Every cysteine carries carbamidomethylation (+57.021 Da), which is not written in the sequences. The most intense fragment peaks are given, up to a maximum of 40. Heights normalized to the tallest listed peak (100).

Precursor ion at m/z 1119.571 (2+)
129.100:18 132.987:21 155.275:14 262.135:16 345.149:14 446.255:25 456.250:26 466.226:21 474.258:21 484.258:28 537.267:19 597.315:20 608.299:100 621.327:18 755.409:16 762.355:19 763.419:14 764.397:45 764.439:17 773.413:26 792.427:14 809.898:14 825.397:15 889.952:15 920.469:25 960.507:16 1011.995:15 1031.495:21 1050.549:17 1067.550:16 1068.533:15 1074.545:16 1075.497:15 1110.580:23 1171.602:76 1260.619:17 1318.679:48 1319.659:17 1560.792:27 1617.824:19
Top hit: LTTSAFGLEFPNPVGVAAGFDK [very strong, 99%]
Modified residues: none | Calculated mass: 2237.1368 Da | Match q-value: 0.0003 | Protein: Dihydroorotate dehydrogenase (quinone) (pyrD, I3R8P0) | Protein's organism: Haloferax mediterranei
Annotated peaks: 262.135: y_2 | 456.250: b_5-H2O | 466.226: y_4 | 474.258: b_5 | 537.267: y_5 | 608.299: y_6 | 621.327: b_6 | 764.397: y_8 | 773.413: b_8-H2O | 920.469: b_9 | 960.507: y_10 | 1067.550: b_10 | 1074.545: y_11 | 1110.580: prec-H2O++ | 1171.602: y_12 | 1260.619: b_12-H2O | 1318.679: y_13 | 1560.792: y_15 | 1617.824: y_16

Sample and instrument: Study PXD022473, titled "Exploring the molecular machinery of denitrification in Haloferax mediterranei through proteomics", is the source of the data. The biological material was derived from Haloferax mediterranei ATCC 33500. Sample conditions: strain: R-4 (ATCC 33500); material: membrane fraction (detergent micelles); genotype: wild type; treatment: anaerobic with 50 mM nitrate (denitrifying); time: 6 days anaerobic incubation; medium: 20% salt water with 0.5% yeast extract; extract: Triton X-100 solubilised membrane proteins; method: reversed-phase peptide LC, positive ESI QTOF, Auto MS/MS. Digest: trypsin. The experiment used CID for fragmentation.